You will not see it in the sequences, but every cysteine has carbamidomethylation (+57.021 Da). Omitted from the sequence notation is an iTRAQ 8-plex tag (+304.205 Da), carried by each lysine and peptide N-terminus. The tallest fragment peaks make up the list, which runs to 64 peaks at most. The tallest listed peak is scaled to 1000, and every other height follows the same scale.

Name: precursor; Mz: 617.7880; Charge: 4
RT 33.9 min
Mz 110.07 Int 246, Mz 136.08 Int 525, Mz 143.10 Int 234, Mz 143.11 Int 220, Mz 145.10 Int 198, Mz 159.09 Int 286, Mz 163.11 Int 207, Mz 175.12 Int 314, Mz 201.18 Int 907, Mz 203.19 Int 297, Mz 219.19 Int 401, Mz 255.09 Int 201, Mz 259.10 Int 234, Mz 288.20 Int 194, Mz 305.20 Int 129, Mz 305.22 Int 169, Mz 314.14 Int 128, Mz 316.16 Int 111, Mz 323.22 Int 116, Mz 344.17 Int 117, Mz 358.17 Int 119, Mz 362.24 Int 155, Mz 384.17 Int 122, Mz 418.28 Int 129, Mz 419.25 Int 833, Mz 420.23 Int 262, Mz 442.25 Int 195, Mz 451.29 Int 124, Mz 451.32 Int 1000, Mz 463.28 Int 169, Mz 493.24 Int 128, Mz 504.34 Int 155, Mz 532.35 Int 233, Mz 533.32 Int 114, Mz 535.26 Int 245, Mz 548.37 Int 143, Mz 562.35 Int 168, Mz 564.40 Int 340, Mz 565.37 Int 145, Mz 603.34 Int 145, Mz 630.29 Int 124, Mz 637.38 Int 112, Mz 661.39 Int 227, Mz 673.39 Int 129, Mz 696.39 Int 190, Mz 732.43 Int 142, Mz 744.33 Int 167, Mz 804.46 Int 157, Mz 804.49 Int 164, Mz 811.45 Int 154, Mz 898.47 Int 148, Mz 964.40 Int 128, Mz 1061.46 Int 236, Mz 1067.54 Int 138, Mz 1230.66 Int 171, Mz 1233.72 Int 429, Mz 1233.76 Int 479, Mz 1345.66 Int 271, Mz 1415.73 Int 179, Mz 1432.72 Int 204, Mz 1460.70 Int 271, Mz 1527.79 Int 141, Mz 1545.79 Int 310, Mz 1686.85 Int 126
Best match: NLEAWGGLM[+15.9949]DPGYNYYER [90%]
PTMs: oxidation on M9 | Monoisotopic mass: 2467.1421 Da | Bond coverage: 8 of 17 | Measured neutral mass: 2467.123 Da | Stretches of unproven order: N1-L2, W5-D10, G12-Y13, Y15-E17
Peak annotations: [(136.08, "Imm-Y"), (159.09, "Imm-W"), (175.12, "y1+"), (504.34, "a2+"), (532.35, "b2+"), (630.29, "y4+"), (661.39, "b3+"), (732.43, "b4+"), (744.33, "y5+"), (964.40, "y7+"), (1061.46, "y8+")]

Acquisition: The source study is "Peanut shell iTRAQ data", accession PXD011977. The sample is from Arachis hypogaea. The sample: run type: fraction series; material: shell; extract: high-pH reversed-phase peptide fraction; itraq channels: mixed treatment conditions. The protease here was trypsin. The spectra were recorded on TripleTOF 5600.